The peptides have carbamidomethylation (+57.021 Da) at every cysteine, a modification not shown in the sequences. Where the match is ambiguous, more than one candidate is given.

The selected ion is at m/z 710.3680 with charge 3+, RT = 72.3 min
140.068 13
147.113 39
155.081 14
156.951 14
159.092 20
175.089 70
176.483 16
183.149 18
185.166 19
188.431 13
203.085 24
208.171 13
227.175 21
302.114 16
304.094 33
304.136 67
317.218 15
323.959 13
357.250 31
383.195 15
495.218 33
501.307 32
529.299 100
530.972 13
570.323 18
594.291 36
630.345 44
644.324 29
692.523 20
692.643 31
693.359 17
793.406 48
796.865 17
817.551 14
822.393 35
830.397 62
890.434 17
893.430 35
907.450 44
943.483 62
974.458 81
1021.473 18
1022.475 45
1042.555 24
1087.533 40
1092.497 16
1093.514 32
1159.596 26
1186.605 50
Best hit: GRISVGSDSDLVIWDPDAVK (confidence 90%)
Mods: none | Formula: C93H149N25O32 | Monoisotopic mass: 2128.0800 Da | Mass error: +1.0 ppm | Explained intensity: 37% | Bonds covered: 8 of 19 | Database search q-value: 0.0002 | From protein: DPYSL3 protein (DPYSL3, A7MBI5) | Position in protein: 513-532 | Species: Bos taurus | Order taken from the database: G1-D10, P16-D17, A18-V19
Marked peaks:
140.068 13 none
147.113 39 y1
155.081 14 none
156.951 14 none
159.092 20 imm(W)
175.089 70 none
176.483 16 none
183.149 18 none
185.166 19 none
188.431 13 none
203.085 24 none
208.171 13 none
227.175 21 none
302.114 16 none
304.094 33 none
304.136 67 none
317.218 15 y3
323.959 13 none
357.250 31 none
383.195 15 int. PDAV
495.218 33 none
501.307 32 none
529.299 100 y5
530.972 13 none
570.323 18 none
594.291 36 none
630.345 44 none
644.324 29 y6
692.523 20 none
692.643 31 none
693.359 17 none
793.406 48 none
796.865 17 none
817.551 14 none
822.393 35 none
830.397 62 y7
890.434 17 none
893.430 35 y17-NH3++
907.450 44 none
943.483 62 y8
974.458 81 b10
1021.473 18 none
1022.475 45 none
1042.555 24 y9
1087.533 40 b11
1092.497 16 none
1093.514 32 none
1159.596 26 none
1186.605 50 b12
Probably mixed in: DELHVVEAEAMNYEGSPIK/3 at m/z 711.01, with 357.250 y3, 495.218 b4, 594.291 b5, 630.345 y6, 693.359 b6, 793.406 y7, 822.393 b7, 907.450 y8, 1022.475 b9, 1093.514 b10

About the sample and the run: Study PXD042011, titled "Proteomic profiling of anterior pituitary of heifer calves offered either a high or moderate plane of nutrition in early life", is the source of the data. The sample material stems from Bos taurus. Experimental condition: material: anterior pituitary; time: 21 weeks of age. The digestion used trypsin. Spectra were recorded on Q Exactive HF using HCD fragmentation.